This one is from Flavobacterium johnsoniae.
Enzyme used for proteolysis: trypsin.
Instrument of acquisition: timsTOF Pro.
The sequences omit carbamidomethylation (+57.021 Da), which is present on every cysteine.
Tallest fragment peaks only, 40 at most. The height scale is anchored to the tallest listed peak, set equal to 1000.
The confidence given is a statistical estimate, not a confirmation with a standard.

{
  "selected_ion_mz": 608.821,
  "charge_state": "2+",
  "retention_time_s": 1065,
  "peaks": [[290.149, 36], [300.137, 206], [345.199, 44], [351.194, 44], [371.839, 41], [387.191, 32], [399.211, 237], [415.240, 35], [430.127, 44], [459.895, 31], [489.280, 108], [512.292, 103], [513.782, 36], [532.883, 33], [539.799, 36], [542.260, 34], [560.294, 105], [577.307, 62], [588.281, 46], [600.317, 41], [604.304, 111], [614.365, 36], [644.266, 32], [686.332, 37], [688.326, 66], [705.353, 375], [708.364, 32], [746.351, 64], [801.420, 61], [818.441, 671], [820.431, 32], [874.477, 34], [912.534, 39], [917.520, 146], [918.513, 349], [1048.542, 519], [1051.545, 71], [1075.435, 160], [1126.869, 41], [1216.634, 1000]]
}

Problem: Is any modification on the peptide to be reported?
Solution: Modifications to report: none.

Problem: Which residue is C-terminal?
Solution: R, arginine.

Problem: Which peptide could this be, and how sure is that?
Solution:
* PAMVITDGKER [confident, 99%]

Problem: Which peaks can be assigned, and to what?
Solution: 300.137 -> b_3, 387.191 -> internal ITDG, 399.211 -> b_4, 415.240 -> internal AMVI, 489.280 -> y_4, 512.292 -> b_5, 560.294 -> y_10++, 600.317 -> parent-NH3++, 604.304 -> y_5, 688.326 -> y_6-NH3, 705.353 -> y_6, 801.420 -> y_7-NH3, 818.441 -> y_7, 917.520 -> y_8, 1048.542 -> y_9, 1216.634 -> parent

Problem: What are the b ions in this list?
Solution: b3, b4 and b5.

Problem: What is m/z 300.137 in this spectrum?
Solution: m/z 300.137: b_3, the first 3 residues (PAM), charge 1+.